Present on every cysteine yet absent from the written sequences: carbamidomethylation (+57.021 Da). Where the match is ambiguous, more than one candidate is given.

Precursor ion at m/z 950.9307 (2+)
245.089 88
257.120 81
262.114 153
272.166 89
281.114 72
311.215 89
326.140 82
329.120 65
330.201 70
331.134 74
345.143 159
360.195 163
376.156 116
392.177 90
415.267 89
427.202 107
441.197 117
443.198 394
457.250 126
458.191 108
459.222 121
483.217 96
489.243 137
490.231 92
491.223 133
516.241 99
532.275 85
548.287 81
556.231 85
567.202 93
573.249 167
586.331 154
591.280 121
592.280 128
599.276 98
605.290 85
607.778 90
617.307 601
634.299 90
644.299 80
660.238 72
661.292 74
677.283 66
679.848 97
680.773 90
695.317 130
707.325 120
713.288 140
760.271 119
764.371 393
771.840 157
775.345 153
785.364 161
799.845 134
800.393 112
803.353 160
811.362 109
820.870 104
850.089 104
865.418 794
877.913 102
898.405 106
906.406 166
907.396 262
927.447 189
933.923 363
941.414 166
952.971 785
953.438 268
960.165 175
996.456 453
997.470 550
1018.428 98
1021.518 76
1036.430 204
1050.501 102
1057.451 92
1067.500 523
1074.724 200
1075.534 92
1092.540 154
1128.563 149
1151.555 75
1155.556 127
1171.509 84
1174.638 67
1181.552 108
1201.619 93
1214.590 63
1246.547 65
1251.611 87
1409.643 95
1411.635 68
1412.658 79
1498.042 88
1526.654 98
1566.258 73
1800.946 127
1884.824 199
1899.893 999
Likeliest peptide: FNLDTENAMTFQENAR
Certainty: 0.99
Alternatives: none
PTMs: none; Elemental formula: C80H121N23O29S; Calculated mass: 1899.8421 Da; Precursor error: +2.5 ppm; Intensity explained: 27%; Backbone bonds with an ion: 12 of 15; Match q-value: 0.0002; Cleavage: one end was not made by the enzyme; Stretches of unproven order: F1-N2, N14-R16
Ion assignments: y3 (360.20); y4 (489.24); y5 (617.31); y6 (764.37); y7 (865.42); y8 (996.46); y9 (1067.50); y10 (1181.55); y12 (1411.64); y13 (1526.65); b2 (262.11); b4 (490.23); b5 (591.28); b9 (1036.43); y14-H2O 2+ (811.36); b2-NH3 (245.09); b9-H2O (1018.43); int TEN (345.14)

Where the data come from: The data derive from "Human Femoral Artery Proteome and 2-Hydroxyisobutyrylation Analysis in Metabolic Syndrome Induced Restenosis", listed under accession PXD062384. Sample species: Homo sapiens. Cleavage enzyme: trypsin. The measurements were made on timsTOF Pro. These are deconvoluted peaks, so an ion of higher charge, the precursor included, can appear at its 1+ m/z.